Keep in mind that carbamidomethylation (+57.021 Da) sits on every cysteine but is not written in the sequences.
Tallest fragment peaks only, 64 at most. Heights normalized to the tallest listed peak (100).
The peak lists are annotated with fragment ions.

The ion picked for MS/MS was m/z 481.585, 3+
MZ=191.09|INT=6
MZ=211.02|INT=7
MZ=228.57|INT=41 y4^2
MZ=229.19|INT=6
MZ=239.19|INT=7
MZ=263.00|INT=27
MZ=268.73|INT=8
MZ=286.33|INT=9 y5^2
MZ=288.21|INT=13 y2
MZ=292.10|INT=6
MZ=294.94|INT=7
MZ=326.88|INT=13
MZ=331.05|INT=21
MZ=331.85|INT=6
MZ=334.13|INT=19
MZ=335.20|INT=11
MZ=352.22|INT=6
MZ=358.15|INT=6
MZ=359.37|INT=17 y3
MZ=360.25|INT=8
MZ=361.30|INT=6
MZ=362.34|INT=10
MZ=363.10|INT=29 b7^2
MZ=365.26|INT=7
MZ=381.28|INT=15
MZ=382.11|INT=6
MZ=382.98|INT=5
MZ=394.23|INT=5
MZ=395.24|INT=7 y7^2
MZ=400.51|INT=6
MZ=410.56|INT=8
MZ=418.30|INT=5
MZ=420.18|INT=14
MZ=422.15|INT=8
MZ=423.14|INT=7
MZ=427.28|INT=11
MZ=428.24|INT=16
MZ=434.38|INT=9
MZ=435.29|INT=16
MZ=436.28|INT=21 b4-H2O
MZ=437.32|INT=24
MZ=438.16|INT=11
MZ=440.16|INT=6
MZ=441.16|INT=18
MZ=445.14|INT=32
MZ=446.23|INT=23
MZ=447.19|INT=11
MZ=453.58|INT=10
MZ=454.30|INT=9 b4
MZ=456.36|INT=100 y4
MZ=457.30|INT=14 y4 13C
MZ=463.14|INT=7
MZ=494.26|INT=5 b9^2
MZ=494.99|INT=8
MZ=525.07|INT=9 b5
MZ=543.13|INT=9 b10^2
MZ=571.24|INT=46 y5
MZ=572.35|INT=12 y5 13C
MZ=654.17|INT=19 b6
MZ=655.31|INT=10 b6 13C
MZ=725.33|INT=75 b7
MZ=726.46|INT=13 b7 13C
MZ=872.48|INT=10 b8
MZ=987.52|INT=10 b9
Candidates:
1. WPAVAEAFDPALR (confidence 99%)
PTMs: none; Elemental formula: C68H99N17O18; Share of listed intensity explained: 51%; Cleavages seen: 8 of 12; Stretches of unproven order: W1-V4, L12-R13

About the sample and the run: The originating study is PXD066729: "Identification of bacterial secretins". Cell envelopes isolated by mechanical breakage and differential centrifugation, Triton X-100 autolysis, ultracentrifugation, CsCl and sucrose gradients; nozzle-enriched fractions or SDS-PAGE bands trypsin-digested; label-free LC-MS/MS on Orbitrap Elite. Peptides were produced with trypsin as the protease. The fragmentation method was CID, and the measurements were made on LTQ Orbitrap Elite. Fragment tolerance: 0.5 m/z.